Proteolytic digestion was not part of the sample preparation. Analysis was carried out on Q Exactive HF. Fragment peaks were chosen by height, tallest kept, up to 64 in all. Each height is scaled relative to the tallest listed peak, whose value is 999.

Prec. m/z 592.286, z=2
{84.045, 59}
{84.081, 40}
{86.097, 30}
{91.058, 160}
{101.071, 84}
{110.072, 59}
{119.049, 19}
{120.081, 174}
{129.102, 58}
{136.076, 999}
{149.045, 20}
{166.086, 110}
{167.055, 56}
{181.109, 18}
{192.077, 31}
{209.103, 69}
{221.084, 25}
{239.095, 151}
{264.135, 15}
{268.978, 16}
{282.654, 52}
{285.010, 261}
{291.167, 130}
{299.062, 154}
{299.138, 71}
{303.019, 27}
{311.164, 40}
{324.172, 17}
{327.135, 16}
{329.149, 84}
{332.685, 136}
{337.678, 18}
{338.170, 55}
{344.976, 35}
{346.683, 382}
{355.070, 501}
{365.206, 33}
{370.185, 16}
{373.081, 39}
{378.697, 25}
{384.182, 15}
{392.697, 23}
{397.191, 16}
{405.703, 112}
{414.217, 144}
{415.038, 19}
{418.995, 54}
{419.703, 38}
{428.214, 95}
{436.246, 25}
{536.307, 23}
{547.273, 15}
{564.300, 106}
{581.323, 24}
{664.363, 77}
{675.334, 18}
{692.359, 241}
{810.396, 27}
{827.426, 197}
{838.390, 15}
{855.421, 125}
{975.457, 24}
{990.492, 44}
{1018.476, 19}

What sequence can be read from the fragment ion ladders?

Converting the precursor at m/z 592.286 (2+) to neutral mass gives 1182.557 Da.

In the b series, reading runs from the N-terminus and begins at a proton (1.007):
b2 209.103: +208.096 = maybe A + H; order not shown
b3 365.206: +156.103 = R
b4 436.246: +71.040 = A
b5 564.300: +128.054 = Q
b6 692.359: +128.059 = Q
b7 855.421: +163.062 = Y
b8 1018.476: +163.055 = Y
From the last b ion to the whole peptide (MH+ - H2O): 147.08 = F

From these steps alone: [gap 208.096]RAQQYYF.

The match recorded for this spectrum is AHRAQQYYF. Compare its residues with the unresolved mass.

208.096 = AH (calculated 208.096)
Peptide mass: 1182.557 Da (calculated).

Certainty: 99%
What each peak is:
* 136.076 = imm. Y
* 346.683 = b6++
* 692.359 = b6
* 827.426 = a7
* 120.081 = imm. F
* 855.421 = b7
* 166.086 = y1
* 564.300 = b5
* 428.214 = b7++
* 329.149 = y2
* 101.071 = imm. Q
* 664.363 = a6
* 299.138 = YY-CO internal
* 209.103 = b2
* 110.072 = imm. H
* 84.045 = imm. Q-NH3
* 338.170 = b6-NH3++
* 282.654 = b5++
* 990.492 = a8
* 419.703 = b7-NH3++
* 365.206 = b3
* 436.246 = b4
* 536.307 = a5
* 1018.476 = b8
* 337.678 = b6-H2O++
* 181.109 = a2
* 675.334 = b6-NH3
* 327.135 = YY internal
* 547.273 = b5-NH3
* 838.390 = b7-NH3